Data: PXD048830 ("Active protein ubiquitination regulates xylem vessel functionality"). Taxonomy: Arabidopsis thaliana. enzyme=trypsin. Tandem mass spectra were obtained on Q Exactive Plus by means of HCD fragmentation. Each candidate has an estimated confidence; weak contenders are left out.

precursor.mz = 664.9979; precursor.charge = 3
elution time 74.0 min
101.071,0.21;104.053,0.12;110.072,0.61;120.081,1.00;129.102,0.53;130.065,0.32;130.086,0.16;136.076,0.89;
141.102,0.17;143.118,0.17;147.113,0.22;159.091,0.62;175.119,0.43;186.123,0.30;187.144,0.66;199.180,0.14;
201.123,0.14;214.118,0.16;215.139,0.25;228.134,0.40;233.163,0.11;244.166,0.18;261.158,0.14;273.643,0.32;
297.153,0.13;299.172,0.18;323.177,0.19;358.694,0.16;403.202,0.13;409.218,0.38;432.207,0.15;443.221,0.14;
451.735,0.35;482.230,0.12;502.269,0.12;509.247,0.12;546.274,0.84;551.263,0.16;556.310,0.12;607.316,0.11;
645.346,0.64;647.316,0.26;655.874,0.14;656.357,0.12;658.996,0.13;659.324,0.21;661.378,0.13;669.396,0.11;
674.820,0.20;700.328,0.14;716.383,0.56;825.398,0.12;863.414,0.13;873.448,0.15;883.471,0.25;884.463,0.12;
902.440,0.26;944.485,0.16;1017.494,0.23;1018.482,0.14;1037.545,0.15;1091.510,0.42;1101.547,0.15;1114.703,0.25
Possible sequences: {"KSEHAFYLDWAVHSFR": "80%", "KAEHSFYLDWAVHSFR": "20%"}
The evidence is split between these peptides.
Measured neutral mass: 1991.972 Da
What each peak is (top candidate):
y(1)	175.119
y(3)	409.218
y(4)	546.274
y(4)²⁺	273.643
y(5)	645.346
y(5)²⁺	323.177
y(6)	716.383
y(6)²⁺	358.694
y(7)²⁺	451.735
y(8)	1017.494
y(8)²⁺	509.247
y(10)²⁺	647.316
b(4)	482.230
b(7)²⁺	432.207
b(9)	1091.510
b(11)²⁺	674.820
y(7)-NH3²⁺	443.221
precursor-H2O³⁺	658.996
precursor-NH3³⁺	659.324
imm(H)	110.072
imm(F)	120.081
imm(Y)	136.076
imm(W)	159.091